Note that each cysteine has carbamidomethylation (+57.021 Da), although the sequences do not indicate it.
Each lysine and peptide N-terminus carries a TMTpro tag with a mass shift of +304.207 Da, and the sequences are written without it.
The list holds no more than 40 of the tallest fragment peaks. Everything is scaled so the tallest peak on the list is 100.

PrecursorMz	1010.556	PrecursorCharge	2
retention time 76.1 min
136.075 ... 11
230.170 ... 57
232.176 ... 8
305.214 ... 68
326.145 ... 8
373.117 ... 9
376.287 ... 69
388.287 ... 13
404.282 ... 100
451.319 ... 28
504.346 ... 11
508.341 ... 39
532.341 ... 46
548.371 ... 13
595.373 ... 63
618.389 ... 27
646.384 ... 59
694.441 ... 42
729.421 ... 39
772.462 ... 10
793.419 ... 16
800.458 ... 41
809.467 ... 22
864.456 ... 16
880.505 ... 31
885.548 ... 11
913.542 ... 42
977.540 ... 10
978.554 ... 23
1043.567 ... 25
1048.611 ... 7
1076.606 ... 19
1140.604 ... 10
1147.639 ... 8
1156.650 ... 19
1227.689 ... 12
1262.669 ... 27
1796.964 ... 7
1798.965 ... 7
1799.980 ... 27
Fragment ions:
* 136.075 = imm Y
* 305.214 = cleaved tag
* 376.287 = a1
* 404.282 = b1
* 451.319 = y1
* 504.346 = a2
* 508.341 = y2
* 532.341 = b2
* 595.373 = y3
* 618.389 = a3
* 646.384 = b3
* 694.441 = y4
* 729.421 = b4-CH4SO
* 793.419 = b4
* 800.458 = b5-CH4SO
* 809.467 = y5
* 864.456 = b5
* 880.505 = y6
* 913.542 = b6-CH4SO
* 977.540 = b6
* 978.554 = parent-CH4SO 2+
* 1043.567 = y7
* 1076.606 = b7-CH4SO
* 1140.604 = b7
* 1147.639 = b8-CH4SO
* 1156.650 = y8
* 1227.689 = y9
* 1262.669 = b9-CH4SO
Hits: {"VQNM(ox)ALYADVSGK": "confident, 99%"}
Elemental formula: C76[13C]14H148N18[15N]4O27S
Share of listed intensity explained: 84%
Bonds covered: 12 of 12
Residues the ladder does not order: none

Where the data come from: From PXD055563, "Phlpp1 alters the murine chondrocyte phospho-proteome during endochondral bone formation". Sample from Mus musculus. Recorded for this sample: material: chondrocytes; extract: total protein (unenriched); fraction: 06. The proteins underwent trypsin digestion. Acquired on Orbitrap Fusion Lumos.